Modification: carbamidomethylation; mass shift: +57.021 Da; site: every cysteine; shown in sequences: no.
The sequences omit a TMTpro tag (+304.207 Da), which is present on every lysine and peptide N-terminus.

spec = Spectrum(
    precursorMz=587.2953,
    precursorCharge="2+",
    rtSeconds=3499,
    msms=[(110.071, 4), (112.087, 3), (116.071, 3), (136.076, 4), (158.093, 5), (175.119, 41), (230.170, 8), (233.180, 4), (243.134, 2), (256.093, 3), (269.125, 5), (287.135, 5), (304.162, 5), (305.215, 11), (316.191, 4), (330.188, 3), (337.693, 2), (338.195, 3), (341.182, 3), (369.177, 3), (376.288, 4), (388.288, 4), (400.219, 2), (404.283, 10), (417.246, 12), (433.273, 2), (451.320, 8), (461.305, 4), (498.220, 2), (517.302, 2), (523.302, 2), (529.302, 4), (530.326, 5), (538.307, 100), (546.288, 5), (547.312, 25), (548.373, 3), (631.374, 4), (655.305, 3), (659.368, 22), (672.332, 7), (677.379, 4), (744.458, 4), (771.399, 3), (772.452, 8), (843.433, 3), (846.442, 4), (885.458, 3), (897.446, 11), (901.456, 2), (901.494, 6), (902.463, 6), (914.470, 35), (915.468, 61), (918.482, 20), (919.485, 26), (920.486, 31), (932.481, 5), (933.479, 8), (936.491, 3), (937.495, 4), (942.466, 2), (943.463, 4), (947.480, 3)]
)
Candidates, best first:
  VGS(+79.97)EIER (near certain)
Calculated monoisotopic mass: 1172.5763 Da
Bonds covered: 6 of 6
Observed mass: 1172.576 Da
Order not shown by the fragments: none
Assigned peaks: precursor-H3PO4++ (538.307), y1 (175.119), b4-H3PO4 (659.368), y3 (417.246), cleaved tag (305.215), b1 (404.283), b5-H3PO4 (772.452), y6-H3PO4 (672.332), b6-H3PO4 (901.494), y1-NH3 (158.093), y2 (304.162), y2-NH3 (287.135), b3-H3PO4 (530.326), y4 (546.288), a1 (376.288), b2 (461.305), imm(R-NH3) (112.087), y3-NH3 (400.219)

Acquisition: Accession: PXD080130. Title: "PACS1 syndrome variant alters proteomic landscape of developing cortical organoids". The sample analysed here came from Homo sapiens. Sample details: material: cortical organoids. Proteolysis was carried out with trypsin. Instrument used: Orbitrap Fusion Lumos. Fragmentation used: HCD.